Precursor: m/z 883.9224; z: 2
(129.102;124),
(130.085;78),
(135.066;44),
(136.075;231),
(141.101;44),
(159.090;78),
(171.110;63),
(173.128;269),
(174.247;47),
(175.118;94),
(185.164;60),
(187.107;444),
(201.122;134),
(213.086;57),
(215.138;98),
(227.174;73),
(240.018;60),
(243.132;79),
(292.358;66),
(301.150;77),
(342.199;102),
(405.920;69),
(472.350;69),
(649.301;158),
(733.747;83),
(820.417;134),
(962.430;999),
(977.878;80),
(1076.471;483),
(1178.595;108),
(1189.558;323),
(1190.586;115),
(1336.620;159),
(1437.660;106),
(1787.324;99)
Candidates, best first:
- SLETFLNPTDSWNSR [near certain]
Theoretical neutral mass: 1765.8271 Da
Matched intensity: 56%
Backbone bonds with an ion: 8 of 14
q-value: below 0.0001
From protein: TEP1 (MEDL_55898, A0A8S3UBV9)
Organism: Mytilus edulis
Residues whose order the peaks leave open: S1-L2, P8-D10, S11-S14
Fragment ions:
ion	m/z
y1	175.118
y5	649.301
y8	962.430
y9	1076.471
y10	1189.558
y11	1336.620
y12	1437.660
b2	201.122
a2	173.128
int LE-CO	215.138
int LE	243.132
Imm-W	159.090

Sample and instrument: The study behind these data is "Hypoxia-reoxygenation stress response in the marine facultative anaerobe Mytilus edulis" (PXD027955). The biological material was derived from Mytilus edulis. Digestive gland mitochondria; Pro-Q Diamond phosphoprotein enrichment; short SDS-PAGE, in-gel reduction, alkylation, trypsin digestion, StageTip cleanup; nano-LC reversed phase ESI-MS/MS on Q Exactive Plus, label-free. Sample details: material: digestive gland mitochondria; extract: phosphoprotein enrichment; treatment: normoxic control. The digest was prepared with trypsin.